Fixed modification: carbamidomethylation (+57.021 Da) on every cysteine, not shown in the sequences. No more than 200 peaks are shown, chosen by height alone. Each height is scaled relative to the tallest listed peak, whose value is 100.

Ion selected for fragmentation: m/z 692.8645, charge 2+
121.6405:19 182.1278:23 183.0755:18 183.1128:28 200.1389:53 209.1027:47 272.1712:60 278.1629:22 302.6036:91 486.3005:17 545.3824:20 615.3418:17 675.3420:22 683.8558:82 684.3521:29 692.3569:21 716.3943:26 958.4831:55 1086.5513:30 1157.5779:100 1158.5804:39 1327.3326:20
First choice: QVAQNQTETLPR
P(correct): 99%
Mods: none | Molecular formula: C57H97N19O21 | Calculated mass: 1383.7106 Da | Matched intensity: 60% | Backbone bonds with an ion: 7 of 11 | From protein: Uncharacterized protein (ASPBRDRAFT_58241, A0A1L9U9G7) | Location: 41-52 | Neutral mass: 1383.714 Da | Residues whose order the peaks leave open: Q1-V2, N5-Q6, T9-L10, P11-R12
Labelled peaks: 200.1389 [a2] | 272.1712 [y2] | 486.3005 [y4] | 615.3418 [y5] | 683.8558 [parent-H2O++] | 684.3521 [parent-H2O++ M+1] | 716.3943 [y6] | 958.4831 [y8] | 1086.5513 [y9] | 1157.5779 [y10] | 1158.5804 [y10 M+1]

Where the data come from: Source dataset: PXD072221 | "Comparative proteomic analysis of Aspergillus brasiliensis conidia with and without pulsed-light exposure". Species: Aspergillus brasiliensis CBS 101740. The sample: strain: CBS 101740; material: conidia; treatment: untreated control; dose: 0 J/cm2. The peptides result from digestion with trypsin. Instrument used: Q Exactive HF.